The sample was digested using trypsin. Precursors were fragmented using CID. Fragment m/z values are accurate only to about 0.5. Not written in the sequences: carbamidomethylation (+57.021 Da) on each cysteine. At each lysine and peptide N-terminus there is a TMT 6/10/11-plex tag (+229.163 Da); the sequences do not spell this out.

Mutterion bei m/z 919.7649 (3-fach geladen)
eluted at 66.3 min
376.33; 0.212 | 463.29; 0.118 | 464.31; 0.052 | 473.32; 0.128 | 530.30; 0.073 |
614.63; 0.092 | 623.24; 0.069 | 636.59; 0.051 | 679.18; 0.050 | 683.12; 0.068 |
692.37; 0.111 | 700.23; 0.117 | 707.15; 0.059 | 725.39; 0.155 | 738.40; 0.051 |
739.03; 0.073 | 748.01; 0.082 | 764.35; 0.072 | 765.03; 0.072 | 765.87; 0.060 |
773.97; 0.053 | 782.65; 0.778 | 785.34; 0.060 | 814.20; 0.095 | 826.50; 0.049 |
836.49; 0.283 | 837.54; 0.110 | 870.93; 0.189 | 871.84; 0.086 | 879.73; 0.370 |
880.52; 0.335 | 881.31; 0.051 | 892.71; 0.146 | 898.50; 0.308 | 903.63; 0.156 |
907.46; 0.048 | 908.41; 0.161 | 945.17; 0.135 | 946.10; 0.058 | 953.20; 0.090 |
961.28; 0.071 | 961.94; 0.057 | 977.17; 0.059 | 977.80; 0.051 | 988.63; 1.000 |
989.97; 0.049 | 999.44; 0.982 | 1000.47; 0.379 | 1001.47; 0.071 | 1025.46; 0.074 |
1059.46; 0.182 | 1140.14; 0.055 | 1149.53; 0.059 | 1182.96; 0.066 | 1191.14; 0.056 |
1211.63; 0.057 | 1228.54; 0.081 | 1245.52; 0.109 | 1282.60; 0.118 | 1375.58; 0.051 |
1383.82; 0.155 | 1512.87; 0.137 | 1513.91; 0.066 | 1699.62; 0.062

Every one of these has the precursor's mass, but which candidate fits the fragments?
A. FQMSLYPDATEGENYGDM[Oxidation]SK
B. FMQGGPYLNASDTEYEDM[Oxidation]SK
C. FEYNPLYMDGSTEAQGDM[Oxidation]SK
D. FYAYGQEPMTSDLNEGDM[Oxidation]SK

Result: A, FQMSLYPDATEGENYGDM[Oxidation]SK.

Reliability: secure
Ion assignments: b15++ (988.63) | b6 (999.44) | b6 iso1 (1000.47) | y14++ (879.73) | b5 (836.49) | y1 (376.33) | y14-H2O++ (870.93) | y7 (1059.46) | y4 (725.39) | b10 (1383.82) | y6++ (473.32) | b9 (1282.60) | y2 (463.29) | b10++ (692.37) | b5 iso1 (837.54) | y9 (1245.52) | b11-H2O++ (748.01) | y9-NH3 (1228.54) | y7++ (530.30) | y12-H2O++ (765.03) | y5-H2O (764.35) | y15++ (961.28) | y9++ (623.24) | b12++ (785.34) | b8 (1211.63) | y19++ (1191.14) | y12++ (773.97) | y11++ (738.40)